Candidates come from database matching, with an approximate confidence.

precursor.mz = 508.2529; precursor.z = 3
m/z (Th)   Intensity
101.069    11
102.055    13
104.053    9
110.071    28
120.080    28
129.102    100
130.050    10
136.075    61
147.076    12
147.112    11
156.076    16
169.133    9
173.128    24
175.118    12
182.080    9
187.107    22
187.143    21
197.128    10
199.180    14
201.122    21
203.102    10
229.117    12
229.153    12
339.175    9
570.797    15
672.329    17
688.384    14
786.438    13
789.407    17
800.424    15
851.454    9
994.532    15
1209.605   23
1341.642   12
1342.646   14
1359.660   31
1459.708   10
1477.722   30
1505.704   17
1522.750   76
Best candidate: KEHVEEISELFY
P(correct): 0.50
Next best: TVATNNAKM[+15.9949]EDTLV - 0.15
Observed mass: 1521.737 Da
Ions assigned, taking the likeliest candidate: {"immonium E": 102.055, "immonium H": 110.071, "immonium F": 120.080, "immonium Y": 136.075, "y1": 182.080, "b11": 1341.642, "b11 13C": 1342.646, "parent": 1522.750}

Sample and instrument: Sampled organism(s): Mus musculus. The peptides were analyzed without enzymatic digestion. Acquisition was done on Q Exactive.